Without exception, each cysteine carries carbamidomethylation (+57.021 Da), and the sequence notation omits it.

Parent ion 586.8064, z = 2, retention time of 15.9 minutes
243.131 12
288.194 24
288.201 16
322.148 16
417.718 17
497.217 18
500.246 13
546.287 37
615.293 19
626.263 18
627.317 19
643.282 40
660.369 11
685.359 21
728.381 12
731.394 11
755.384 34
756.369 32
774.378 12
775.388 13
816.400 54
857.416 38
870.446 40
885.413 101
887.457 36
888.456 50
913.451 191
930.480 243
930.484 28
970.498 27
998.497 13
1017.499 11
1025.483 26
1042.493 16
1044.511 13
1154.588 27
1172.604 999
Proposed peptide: IEPMREELR
Chance of being right: 98%
Monoisotopic mass: 1171.6019 Da | Error: -3.1 ppm | Explained intensity: 71% | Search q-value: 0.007 | Precursor neutral mass: 1171.598 Da
Explained peaks: 243.131 b2 | 288.201 y2 | 546.287 y4 | 627.317 b5 | 643.282 int. PMREE | 685.359 y5-NH3 | 756.369 b6 | 816.400 y6-NH3 | 857.416 a7 | 885.413 b7 | 913.451 y7-NH3 | 930.484 y7 | 970.498 a8 | 998.497 b8 | 1042.493 y8-NH3 | 1172.604 precursor

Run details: Proteolysis: trypsin. Source instrument: timsTOF Pro.